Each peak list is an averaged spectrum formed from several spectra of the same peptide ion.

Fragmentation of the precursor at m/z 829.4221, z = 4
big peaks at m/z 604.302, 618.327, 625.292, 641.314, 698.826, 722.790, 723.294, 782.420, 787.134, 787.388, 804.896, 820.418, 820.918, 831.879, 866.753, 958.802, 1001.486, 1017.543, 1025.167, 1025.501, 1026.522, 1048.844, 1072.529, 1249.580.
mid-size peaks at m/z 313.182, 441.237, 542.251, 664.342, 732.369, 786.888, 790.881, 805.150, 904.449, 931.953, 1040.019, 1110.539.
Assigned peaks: y5 at 618.33 | y13++ at 732.37 | y17++ at 931.95 | y24+++ at 866.75 | y25+++ +I at 904.45 | y26+++ +Y at 958.80 | y27+++ +Q at 1001.49 | y28+++ +A at 1025.17 | y29+++ +A at 1048.84 | y29++++ at 786.89 | y30+++ +A at 1072.53 | b4 at 313.18 | b5 +Q at 441.24 | b6 +Y at 604.30 | y29++++ isotope at 787.13 | y29++++ 2nd isotope at 787.39 | y28+++ isotope at 1025.50
Proposed sequence: VAAAQYILEHGADINAVDHTGQTALHWSAVR
Est. probability: 0.90
Elemental formula: C146H224N44O45
Order not fixed by the main ion series: L8-I14, N15-D18, H19-H26, W27-R31

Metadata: Derived from Zea mays. Fragmented by CID.